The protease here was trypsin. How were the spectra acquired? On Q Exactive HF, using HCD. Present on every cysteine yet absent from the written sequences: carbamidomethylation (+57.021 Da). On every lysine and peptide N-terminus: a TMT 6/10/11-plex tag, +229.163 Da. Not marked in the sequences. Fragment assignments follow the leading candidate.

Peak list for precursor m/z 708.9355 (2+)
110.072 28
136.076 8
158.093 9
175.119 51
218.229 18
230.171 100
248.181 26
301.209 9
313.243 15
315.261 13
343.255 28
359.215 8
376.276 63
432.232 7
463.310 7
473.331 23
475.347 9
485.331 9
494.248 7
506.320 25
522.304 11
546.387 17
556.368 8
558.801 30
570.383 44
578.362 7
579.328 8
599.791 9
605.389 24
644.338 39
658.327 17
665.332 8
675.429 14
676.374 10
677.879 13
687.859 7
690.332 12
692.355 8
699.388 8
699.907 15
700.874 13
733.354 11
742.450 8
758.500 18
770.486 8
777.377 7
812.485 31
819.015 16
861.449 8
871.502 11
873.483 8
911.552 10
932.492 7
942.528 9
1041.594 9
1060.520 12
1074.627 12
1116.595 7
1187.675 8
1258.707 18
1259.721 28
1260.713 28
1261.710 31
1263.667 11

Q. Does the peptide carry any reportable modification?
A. Nope.

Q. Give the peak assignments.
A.
110.072 imm. H
136.076 imm. Y
230.171 whole tag
315.261 a1
343.255 b1
376.276 y1
475.347 y2
506.320 b2
546.387 y3
605.389 b3
675.429 y4
742.450 b4
812.485 y5
871.502 b5
911.552 y6
942.528 b6
1041.594 b7
1074.627 y7

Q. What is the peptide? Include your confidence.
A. LYVHEAVK [99%]

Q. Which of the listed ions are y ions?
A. y1, y2, y3, y4, y5, y6 and y7.

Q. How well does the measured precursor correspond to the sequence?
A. Calc. m/z 708.9344, error +1.6 ppm.